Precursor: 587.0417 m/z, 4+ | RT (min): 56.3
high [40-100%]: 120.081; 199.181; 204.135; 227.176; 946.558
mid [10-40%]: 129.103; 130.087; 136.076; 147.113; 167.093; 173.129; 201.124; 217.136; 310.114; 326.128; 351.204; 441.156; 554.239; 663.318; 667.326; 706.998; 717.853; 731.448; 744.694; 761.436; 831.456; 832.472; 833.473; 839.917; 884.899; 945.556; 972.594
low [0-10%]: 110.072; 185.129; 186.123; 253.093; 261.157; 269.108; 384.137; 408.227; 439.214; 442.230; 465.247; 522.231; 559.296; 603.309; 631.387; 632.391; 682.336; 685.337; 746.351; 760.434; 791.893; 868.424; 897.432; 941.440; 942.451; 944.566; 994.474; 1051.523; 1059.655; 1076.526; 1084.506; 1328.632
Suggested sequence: IIMH[+57.0215]DPFAMRPFFGYNFGK, 80% / IIM[+57.0215]HDPFAMRPFFGYNFGK, 5%
These differ only in where the modification sits.
Protein: Phosphoenolpyruvate carboxykinase, cytosolic [GTP] (PCK1, P35558); Position in protein: 474-492
Peaks accounted for (first sequence):
- a2, 199.181
- immonium F, 120.081
- b2, 227.176
- y2, 204.135
- y14++, 839.917
- MH[+57.0215] internal, 326.128
- MH[+57.0215]D internal, 441.156
- immonium Y, 136.076
- y17+++, 706.998
- H[+57.0215]D internal, 310.114
- y12++, 717.853
- y1-H2O, 129.103
- y1, 147.113
- y16+++, 663.318
- IMH[+57.0215]D internal, 554.239
- y3, 351.204
- y18+++, 744.694
- b5, 667.326
- y1-NH3, 130.087
- y6, 685.337
- y15++, 897.432
- y4, 465.247
- y2-H2O, 186.123
- y9, 1076.526
- y11++, 682.336
- IMH[+57.0215] internal, 439.214
- immonium H, 110.072
- PFAMR internal, 603.309
- y16++, 994.474

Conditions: Taxonomy: Homo sapiens. Protease: trypsin. The instrument in this experiment was Q Exactive; ions were fragmented by HCD.